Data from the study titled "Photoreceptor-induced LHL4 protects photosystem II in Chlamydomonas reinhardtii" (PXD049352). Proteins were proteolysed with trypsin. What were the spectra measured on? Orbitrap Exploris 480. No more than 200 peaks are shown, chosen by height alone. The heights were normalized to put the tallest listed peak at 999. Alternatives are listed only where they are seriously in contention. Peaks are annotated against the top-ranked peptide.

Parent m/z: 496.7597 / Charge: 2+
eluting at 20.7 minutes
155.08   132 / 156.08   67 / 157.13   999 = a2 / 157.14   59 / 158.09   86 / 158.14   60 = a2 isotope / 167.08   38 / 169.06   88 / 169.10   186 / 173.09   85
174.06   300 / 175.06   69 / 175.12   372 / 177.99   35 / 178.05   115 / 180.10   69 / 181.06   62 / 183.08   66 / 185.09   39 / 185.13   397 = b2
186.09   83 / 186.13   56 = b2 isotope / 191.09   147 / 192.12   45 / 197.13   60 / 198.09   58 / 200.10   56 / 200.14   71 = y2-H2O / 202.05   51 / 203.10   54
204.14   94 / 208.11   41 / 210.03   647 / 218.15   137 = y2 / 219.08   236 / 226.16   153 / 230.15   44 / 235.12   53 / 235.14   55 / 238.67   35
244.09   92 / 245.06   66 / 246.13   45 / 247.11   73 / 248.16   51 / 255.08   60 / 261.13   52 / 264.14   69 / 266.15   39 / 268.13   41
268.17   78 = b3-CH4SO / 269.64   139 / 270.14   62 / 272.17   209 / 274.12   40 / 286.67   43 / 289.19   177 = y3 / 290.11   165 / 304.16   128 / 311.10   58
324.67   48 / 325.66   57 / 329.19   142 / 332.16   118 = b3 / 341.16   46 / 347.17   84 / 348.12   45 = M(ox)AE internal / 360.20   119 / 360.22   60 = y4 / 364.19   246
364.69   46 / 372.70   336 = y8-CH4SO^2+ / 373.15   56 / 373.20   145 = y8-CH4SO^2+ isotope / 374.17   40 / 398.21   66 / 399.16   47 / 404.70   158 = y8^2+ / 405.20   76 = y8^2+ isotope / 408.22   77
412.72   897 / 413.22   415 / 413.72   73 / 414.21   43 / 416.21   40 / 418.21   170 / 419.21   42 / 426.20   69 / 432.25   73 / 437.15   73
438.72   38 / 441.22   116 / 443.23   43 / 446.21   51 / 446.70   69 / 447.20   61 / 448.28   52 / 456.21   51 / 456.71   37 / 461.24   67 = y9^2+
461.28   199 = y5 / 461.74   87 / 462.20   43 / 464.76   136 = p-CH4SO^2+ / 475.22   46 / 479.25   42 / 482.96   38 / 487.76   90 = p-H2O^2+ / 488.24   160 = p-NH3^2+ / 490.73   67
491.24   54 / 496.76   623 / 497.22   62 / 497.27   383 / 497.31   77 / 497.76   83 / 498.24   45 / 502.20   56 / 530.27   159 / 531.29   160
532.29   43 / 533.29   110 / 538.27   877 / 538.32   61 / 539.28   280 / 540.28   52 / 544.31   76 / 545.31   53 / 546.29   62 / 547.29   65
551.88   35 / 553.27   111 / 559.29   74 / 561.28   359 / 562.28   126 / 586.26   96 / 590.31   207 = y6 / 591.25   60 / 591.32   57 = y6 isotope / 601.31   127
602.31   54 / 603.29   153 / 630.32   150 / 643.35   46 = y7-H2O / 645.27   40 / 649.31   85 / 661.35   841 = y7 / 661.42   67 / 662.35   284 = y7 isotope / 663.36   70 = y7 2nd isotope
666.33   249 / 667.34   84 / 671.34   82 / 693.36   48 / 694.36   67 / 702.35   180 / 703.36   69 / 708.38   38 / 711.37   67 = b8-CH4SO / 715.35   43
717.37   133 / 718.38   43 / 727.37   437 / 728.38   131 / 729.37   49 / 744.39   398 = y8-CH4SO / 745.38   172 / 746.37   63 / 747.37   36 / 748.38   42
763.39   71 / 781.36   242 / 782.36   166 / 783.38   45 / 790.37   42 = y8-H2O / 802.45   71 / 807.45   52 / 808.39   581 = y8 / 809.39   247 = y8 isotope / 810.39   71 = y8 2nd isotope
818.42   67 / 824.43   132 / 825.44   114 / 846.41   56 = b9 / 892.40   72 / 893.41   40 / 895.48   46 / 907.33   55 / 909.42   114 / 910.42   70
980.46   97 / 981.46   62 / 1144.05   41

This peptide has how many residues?
Length: 10 residues.

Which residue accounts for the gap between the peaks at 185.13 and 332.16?
A residue mass of 147.04, that of methionine (M) with oxidation, matches the observed gap of 147.03.

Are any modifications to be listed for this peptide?
Yes, the following: oxidation on M3.

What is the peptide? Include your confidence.
#1 ALM(ox)AETAAAK (high, 99%)

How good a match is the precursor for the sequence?
The theoretical m/z is 496.7577, which gives an error of +4.0 ppm.

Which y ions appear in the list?
y2, y3, y4, y5, y6, y7, y8 and y9.

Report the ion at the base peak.
That's a2 at m/z 157.13, in other words the first 2 residues (AL), charge 1+, minus CO.